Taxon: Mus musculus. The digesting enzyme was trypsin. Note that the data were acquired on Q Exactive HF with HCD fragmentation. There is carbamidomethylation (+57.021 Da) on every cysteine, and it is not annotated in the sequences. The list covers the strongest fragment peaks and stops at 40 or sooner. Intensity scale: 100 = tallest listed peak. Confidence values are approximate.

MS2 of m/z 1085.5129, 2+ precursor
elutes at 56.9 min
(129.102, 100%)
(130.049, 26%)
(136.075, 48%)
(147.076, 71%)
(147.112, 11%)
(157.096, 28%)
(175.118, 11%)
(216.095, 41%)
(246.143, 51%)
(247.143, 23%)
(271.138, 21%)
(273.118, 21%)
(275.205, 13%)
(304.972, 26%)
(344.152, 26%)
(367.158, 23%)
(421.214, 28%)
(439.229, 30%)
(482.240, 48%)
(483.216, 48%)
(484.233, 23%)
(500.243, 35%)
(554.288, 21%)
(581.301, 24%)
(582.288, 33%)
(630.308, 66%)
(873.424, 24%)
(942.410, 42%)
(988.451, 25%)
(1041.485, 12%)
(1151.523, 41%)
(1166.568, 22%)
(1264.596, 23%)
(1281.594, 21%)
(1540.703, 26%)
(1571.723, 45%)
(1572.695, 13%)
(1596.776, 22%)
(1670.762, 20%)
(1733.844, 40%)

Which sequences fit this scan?
1. GVNTGAVGSYIYDKDPEGTVQ (confidence 99%)

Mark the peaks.
y(1) = 147.08, y(2) = 246.14, y(6) = 630.31, y(8) = 873.42, y(9) = 988.45, y(10) = 1151.52, y(11) = 1264.60, y(14) = 1571.72, b(2) = 157.10, b(3) = 271.14, b(6) = 500.24, y(1)-NH3 = 130.05, b(6)-NH3 = 483.22, b(7)-H2O = 581.30, b(7)-NH3 = 582.29, a(2) = 129.10, NT internal = 216.10, NTG internal = 273.12, NTGA internal = 344.15, PEGTV internal = 484.23, Imm-Y = 136.08